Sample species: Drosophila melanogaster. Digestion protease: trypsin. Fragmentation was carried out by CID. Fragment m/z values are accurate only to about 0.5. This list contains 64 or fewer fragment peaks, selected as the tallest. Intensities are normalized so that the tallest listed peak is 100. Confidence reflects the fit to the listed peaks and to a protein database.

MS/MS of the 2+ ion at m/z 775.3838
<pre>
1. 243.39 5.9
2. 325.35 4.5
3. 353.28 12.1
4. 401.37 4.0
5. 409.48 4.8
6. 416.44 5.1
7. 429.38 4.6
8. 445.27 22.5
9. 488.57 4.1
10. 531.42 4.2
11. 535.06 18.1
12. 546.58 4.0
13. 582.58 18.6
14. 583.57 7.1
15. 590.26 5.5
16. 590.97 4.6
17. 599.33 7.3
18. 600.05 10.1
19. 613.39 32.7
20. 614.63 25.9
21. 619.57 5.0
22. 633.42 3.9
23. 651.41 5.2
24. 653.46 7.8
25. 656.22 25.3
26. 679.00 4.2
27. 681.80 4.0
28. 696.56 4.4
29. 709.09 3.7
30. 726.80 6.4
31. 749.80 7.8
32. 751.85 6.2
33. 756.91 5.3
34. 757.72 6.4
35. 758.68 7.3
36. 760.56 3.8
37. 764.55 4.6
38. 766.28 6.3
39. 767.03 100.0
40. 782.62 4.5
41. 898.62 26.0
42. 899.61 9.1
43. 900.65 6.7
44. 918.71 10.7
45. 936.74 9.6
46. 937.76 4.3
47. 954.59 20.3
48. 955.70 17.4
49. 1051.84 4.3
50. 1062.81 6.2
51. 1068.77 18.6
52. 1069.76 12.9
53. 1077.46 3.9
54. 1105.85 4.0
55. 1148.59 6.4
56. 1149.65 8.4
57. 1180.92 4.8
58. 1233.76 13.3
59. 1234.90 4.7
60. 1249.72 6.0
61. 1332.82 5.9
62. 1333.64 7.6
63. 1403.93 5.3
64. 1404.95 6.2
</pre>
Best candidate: (pyro)-QQLENGDSLHGAVAK
How sure: confident, 99%
Mods: cyclisation to pyroglutamate on the N-terminus
Calculated monoisotopic mass: 1548.7532 Da
Precursor mass error: -0.1 ppm
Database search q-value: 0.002
Protein's organism: Drosophila melanogaster
Observed mass: 1548.753 Da
Stretches of unproven order: Q1-Q2, S8-L9, G11-A12
Labelled peaks:
656.22,y13^2
445.27,y5
954.59,y10
1068.77,y11
582.58,y6
535.06,y11^2
1233.76,b12
1069.76,y11 M+1
353.28,b3
936.74,y10-18
653.46,b6
583.57,y6 M+1
1332.82,b13
1403.93,b14
1234.90,b12 M+1
764.55,y8-18
782.62,y8
325.35,a3